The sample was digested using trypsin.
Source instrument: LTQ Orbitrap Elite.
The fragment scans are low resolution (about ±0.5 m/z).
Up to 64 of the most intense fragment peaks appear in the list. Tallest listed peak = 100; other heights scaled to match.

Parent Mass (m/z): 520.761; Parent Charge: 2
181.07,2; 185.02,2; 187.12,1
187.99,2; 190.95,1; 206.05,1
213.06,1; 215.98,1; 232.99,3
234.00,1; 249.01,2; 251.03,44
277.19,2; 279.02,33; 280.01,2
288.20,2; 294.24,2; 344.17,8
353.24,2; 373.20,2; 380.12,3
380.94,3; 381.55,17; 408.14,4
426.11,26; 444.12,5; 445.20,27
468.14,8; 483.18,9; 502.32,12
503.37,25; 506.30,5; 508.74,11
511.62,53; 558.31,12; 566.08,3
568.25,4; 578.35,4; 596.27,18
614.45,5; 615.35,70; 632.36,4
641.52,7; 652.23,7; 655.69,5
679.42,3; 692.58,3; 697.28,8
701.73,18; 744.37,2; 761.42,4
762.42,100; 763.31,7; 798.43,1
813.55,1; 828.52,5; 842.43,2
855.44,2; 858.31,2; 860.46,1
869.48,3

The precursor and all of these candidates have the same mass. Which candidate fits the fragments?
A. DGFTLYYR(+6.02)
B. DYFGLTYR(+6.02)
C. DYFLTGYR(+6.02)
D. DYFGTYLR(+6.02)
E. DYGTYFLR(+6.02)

The answer is B, DYFGLTYR(+6.02). b and y ions matched to peaks: 4 for A, 13 for B, 10 for C, 11 for D and 7 for E.

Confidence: 0.99
Ion assignments:
181.07: y1
251.03: a2
279.02: b2
344.17: y2
381.55: y6²⁺
408.14: b3-H2O
426.11: b3
445.20: y3
483.18: b4
511.62: precursor-H2O²⁺
558.31: y4
568.25: a5
578.35: b5-H2O
596.27: b5
615.35: y5
679.42: b6-H2O
697.28: b6
744.37: y6-H2O
762.42: y6
763.31: y6 M+1